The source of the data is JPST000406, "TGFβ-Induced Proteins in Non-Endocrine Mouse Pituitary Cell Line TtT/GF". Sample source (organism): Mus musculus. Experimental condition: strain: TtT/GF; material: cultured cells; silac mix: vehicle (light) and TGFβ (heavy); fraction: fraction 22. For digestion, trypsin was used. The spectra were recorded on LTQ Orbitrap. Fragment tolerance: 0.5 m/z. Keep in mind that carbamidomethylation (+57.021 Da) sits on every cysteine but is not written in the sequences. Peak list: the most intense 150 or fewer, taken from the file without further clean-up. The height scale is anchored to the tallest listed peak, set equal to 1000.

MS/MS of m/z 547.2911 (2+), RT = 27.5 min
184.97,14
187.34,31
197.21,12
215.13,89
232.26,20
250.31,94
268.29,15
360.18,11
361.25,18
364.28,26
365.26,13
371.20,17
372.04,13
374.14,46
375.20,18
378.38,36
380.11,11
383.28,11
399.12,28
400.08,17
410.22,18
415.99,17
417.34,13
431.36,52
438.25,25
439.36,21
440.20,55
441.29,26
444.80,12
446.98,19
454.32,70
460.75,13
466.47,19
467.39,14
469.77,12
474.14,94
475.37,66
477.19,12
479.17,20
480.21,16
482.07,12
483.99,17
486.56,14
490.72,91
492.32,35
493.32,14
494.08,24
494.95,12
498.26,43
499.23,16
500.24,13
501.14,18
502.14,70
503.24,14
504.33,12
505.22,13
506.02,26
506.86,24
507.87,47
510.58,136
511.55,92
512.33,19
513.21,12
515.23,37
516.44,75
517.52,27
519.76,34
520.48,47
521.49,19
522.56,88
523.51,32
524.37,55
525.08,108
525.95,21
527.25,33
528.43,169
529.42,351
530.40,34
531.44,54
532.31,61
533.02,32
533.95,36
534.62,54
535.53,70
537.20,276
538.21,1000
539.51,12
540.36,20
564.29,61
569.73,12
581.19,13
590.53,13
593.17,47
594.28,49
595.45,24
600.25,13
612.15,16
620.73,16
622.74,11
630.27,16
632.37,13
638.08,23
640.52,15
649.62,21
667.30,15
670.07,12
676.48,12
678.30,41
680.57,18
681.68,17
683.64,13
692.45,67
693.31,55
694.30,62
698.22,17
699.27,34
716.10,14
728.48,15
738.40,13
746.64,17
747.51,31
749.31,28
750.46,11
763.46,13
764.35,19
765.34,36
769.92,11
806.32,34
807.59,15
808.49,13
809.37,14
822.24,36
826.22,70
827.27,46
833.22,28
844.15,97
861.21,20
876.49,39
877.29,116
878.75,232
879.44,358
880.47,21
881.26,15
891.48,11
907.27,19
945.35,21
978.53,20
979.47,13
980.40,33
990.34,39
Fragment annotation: 250.31 (y2), 378.38 (y3), 564.29 (y4), 678.30 (y5), 765.34 (y6), 879.44 (y8), 980.40 (y9), 490.72 (y9++), 215.13 (b2), 844.15 (b8), 699.27 (b7-NH3), 538.21 (p-H2O++), 880.47 (y8 13C)
Possible peptides:
1. LTGGSNWQPK[Label:13C(6)] | 0.99
Mods: a heavy SILAC label on K10
Theoretical neutral mass: 1092.5659 Da
Error: +1.6 ppm
Backbone bonds with an ion: 7 of 9
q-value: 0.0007
Order taken from the database: P9-K10